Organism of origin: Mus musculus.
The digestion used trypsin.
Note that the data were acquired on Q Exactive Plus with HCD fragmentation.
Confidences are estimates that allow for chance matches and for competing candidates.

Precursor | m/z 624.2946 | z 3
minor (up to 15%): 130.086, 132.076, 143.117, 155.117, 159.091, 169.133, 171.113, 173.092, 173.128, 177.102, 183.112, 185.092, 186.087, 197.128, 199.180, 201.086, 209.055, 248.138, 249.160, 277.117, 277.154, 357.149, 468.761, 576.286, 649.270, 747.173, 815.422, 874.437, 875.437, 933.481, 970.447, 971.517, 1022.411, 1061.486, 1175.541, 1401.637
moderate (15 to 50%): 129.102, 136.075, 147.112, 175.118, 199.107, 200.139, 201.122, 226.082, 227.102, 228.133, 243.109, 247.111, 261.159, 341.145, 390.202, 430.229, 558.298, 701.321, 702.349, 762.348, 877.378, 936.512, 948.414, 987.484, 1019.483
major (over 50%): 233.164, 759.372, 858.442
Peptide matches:
1) NQNLPENIAN(deam)GEHYTR: firm, 99%
Molecular formula: C78H119N25O29; Calculated mass: 1869.8606 Da; Matched intensity: 23%; Bond coverage: 9 of 15; Protein match: Solute carrier family 22 member 23 (Slc22a23, Q3UHH2); Protein positions: 626-641; Organism: Mus musculus; Observed mass: 1869.862 Da; Residues whose order the peaks leave open: N1-Q2, P5-E6, N7-I8, G11-E12, H13-T15
Peaks accounted for:
136.075	imm(Y)
175.118	y1
226.082	b2-NH3
243.109	b2
341.145	int(PEN)
357.149	b3
576.286	y4
701.321	y12^2
762.348	y6
877.378	y7
948.414	y8
1175.541	y10
1401.637	y12